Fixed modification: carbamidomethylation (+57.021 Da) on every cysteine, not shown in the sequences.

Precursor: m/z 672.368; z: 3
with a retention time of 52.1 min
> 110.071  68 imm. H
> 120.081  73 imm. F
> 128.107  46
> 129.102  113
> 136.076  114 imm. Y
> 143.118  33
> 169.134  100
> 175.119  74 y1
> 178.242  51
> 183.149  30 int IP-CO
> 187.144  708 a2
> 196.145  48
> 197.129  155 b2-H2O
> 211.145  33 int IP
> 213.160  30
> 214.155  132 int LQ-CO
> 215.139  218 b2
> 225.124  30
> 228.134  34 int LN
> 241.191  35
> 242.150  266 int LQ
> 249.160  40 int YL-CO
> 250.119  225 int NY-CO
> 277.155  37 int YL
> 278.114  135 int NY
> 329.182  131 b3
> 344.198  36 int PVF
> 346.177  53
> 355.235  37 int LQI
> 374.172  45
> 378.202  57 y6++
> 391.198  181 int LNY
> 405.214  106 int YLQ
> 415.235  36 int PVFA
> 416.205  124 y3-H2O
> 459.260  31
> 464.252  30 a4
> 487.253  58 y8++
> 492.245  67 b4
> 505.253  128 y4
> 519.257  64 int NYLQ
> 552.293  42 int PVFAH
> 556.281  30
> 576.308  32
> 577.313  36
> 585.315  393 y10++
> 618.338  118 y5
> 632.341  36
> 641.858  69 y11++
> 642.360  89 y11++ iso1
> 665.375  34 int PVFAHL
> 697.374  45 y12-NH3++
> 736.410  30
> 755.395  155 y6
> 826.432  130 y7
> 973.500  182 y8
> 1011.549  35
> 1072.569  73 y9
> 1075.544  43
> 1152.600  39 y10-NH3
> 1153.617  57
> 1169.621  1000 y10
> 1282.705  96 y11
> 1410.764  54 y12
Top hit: TLNYLQIPVFAHLAW(+15.99)GR, 70%
Precursor neutral mass: 2014.082 Da

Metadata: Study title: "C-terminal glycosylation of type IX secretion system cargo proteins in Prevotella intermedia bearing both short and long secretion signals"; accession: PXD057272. Material from Prevotella intermedia ATCC 25611 = DSM 20706 was analysed. Experimental condition: strain: ATCC 25611; medium: brain-heart infusion and tryptic soy broth with hemin, vitamin K and cysteine; time: 24 h growth. Digestion protease: trypsin. Spectra were acquired on Orbitrap Fusion Lumos.